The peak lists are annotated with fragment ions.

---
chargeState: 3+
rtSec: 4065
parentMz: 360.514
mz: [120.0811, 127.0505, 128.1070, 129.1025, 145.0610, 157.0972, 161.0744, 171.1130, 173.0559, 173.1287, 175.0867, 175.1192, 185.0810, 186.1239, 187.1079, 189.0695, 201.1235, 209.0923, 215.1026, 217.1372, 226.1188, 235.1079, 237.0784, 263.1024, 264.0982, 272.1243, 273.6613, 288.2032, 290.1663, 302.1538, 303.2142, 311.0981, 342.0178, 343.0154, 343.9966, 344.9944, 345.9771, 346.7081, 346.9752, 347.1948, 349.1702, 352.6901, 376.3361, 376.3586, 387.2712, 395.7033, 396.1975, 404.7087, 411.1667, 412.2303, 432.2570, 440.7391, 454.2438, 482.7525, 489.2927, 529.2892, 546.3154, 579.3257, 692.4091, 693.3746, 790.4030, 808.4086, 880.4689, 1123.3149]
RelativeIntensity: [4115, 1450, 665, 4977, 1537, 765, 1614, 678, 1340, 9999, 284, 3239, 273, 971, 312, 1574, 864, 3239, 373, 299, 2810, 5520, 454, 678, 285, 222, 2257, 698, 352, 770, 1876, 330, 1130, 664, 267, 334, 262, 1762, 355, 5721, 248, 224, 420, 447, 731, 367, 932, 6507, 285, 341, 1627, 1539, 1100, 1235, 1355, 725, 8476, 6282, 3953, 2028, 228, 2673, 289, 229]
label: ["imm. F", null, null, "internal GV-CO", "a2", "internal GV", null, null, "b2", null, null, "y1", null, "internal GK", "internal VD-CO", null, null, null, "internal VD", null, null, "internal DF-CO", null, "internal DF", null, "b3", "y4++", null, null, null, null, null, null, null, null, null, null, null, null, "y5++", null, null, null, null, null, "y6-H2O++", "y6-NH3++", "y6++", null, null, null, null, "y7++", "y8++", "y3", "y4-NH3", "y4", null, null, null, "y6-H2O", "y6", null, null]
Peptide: DGVDFGKWR
Reliability: good, 95%
Other contenders: nothing close
Modified residues: none; Elemental formula: C49H70N14O14; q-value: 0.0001; Protein match: Fructose-bisphosphate aldolase B (ALDOB, P05062); Location: 141-149; Organism: Homo sapiens; Observed mass: 1078.520 Da

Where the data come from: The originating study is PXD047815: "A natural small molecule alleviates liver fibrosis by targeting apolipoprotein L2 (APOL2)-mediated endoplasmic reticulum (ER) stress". The sample material stems from Homo sapiens. Conditions of this sample: strain: LX-2; material: cell lysate; treatment: TGF-β1. Enzymatic digestion was performed using trypsin. MS instrument: Q Exactive | fragmentation: HCD.